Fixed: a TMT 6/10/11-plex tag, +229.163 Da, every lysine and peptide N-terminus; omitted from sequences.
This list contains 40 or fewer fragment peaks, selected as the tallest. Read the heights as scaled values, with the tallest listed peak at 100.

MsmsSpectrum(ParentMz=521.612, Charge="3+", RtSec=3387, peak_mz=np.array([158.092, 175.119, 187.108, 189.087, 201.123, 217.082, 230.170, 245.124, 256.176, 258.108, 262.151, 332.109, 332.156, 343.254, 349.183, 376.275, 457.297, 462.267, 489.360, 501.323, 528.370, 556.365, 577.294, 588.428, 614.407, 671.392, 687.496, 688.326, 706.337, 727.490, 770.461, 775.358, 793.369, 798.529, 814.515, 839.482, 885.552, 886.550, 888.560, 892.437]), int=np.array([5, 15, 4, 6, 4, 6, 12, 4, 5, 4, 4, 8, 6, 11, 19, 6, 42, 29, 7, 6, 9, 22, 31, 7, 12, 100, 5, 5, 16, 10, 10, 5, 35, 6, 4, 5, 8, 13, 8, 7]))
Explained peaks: 175.119 = y1, 262.151 = y2, 349.183 = y3, 462.267 = y4, 577.294 = y5, 706.337 = y6, 793.369 = y7, 892.437 = y8, 343.254 = b1, 457.297 = b2, 556.365 = b3, 671.392 = b4, 770.461 = b5, 158.092 = y1-NH3, 245.124 = y2-NH3, 332.156 = y3-NH3, 688.326 = y6-H2O, 775.358 = y7-H2O, 839.482 = b6-H2O, 528.370 = a3, 187.108 = int. VS, 189.087 = int. SE-CO, 201.123 = int. IS, 217.082 = int. SE, 332.109 = int. SED, 230.170 = whole tag
Best match: LNVDVSEDISSR
Est. probability: 99%
Modified residues: only the fixed ones
Theoretical neutral mass: 1561.8151 Da
Explained intensity: 80%
Cleavages seen: 11 of 11
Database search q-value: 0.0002
Protein match: Eukaryotic translation initiation factor 4G1, isoform B (eIF4G1, A8DZ29)
Order not fixed by the main ion series: none

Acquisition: The analysed material came from Drosophila melanogaster. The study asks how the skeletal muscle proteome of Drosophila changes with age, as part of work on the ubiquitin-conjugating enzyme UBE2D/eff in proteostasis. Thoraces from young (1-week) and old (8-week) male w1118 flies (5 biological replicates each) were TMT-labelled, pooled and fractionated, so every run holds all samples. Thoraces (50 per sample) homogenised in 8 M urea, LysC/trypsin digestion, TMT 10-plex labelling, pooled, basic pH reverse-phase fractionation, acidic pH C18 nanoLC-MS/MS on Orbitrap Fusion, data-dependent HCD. Experimental condition: run type: fraction series; strain: w1118; material: thorax (skeletal muscle), male; mixed conditions: age 1 week and 8 weeks; fraction: 11. Proteolysis: trypsin. Fragmentation was carried out by HCD, with Orbitrap Fusion as the instrument.